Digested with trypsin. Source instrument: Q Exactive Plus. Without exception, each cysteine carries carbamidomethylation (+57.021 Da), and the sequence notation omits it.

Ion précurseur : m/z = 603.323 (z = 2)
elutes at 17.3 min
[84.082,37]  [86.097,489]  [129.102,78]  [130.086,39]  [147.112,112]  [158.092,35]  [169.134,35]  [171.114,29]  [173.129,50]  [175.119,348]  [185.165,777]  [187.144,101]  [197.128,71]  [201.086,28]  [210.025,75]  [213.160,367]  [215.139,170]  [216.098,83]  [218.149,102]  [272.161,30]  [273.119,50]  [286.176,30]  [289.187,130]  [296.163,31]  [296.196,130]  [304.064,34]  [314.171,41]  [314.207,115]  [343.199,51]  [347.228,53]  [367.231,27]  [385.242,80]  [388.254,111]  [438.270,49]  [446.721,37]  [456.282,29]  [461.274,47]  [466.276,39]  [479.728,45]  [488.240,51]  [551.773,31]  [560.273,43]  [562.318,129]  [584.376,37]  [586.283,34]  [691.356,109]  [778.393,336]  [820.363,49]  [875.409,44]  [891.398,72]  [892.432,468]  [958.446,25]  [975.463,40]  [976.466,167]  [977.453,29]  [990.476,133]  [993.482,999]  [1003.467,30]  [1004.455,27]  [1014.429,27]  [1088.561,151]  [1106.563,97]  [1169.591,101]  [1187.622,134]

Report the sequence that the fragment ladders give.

The precursor ion (m/z 603.323, charge 2+) has a neutral mass of 1204.631 Da.

y ions, from the C-terminus, starting at water plus a proton (19.018):
y1 147.112: +128.094 = K
y3 347.228: +200.116 = perhaps L/I + S, or T + V (order unknown)
y4 461.274: +114.046 = N
y5 562.318: +101.044 = T
y6 691.356: +129.038 = E
y7 778.393: +87.037 = S
y8 892.432: +114.039 = N
y9 993.482: +101.050 = T
y10 1106.563: +113.081 = L/I
Last y ion to whole peptide (MH+): 99.08 = V

b series, read from the N-terminus, beginning at a proton (1.007):
b2 213.160: +212.153 = perhaps L/I + V (order unknown)
b3 314.207: +101.047 = T

What the steps support is VLTNSETN[200.116]K; they leave the rest open. Leu and Ile weigh the same, so both are written L.

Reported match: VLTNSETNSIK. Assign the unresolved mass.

SI weighs 200.116, for the gap of 200.116.
Total: 1204.630 Da calculated, 1204.631 Da from the precursor.

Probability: 99%
Labelled peaks:
immonium K-NH3	84.082
immonium L/I	86.097
y1-H2O	129.102
y1-NH3	130.086
y1	147.112
a2	185.165
LT-CO internal	187.144
LT-H2O internal	197.128
b2	213.160
LT internal	215.139
TN internal	216.098
b3-H2O	296.196
b3	314.207
y3	347.228
y8 2+	446.721
y4	461.274
y9-H2O 2+	488.240
y5	562.318
y6	691.356
y7	778.393
y8-NH3	875.409
y8	892.432
y9-H2O	975.463
y9	993.482
y10-H2O	1088.561
y10	1106.563